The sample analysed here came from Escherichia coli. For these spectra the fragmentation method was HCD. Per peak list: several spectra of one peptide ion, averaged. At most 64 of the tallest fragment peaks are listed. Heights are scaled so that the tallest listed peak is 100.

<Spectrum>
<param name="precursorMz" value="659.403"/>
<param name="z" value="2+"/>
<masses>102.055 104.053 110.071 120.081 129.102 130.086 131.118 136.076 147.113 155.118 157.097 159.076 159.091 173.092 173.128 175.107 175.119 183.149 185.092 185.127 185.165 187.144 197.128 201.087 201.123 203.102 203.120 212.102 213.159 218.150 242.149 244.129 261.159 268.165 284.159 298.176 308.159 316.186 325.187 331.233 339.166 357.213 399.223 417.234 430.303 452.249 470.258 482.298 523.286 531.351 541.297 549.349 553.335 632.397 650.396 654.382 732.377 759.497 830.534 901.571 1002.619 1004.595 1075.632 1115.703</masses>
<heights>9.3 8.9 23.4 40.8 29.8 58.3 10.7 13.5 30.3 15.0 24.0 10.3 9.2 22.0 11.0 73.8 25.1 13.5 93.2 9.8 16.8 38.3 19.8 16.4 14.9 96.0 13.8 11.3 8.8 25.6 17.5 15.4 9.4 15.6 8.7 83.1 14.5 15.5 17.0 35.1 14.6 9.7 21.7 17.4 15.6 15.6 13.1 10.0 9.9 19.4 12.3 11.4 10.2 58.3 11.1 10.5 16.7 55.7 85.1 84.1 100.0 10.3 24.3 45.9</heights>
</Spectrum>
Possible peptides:
1) TTLTAAI[+14.0157]TTVLAK [99%]
Chemical formula: C59H108N14O19 | Calculated mass: 1316.7915 Da | Explained intensity: 70% | Bond coverage: 11 of 12 | Residues whose order the peaks leave open: none
Fragment assignments: 129.102 is y1-H2O | 130.086 is y1-NH3 | 147.113 is y1 | 173.092 is internal-TA | 175.107 is a2 | 185.092 is b2-H2O | 185.127 is internal-LA | 185.165 is internal-VL-CO | 201.123 is y2-NH3 | 203.102 is b2 | 213.159 is internal-VL | 218.150 is y2 | 244.129 is internal-TAA | 298.176 is b3-H2O | 316.186 is b3 | 331.233 is y3 | 357.213 is internal-LTAA | 399.223 is b4-H2O | 417.234 is b4 | 430.303 is y4 | 470.258 is b5-H2O | 531.351 is y5 | 541.297 is b6-H2O | 549.349 is y11-H2O(2+) | 632.397 is y6 | 650.396 is precursor-H2O(2+) | 759.497 is y7 | 830.534 is y8 | 901.571 is y9 | 1002.619 is y10 | 1115.703 is y11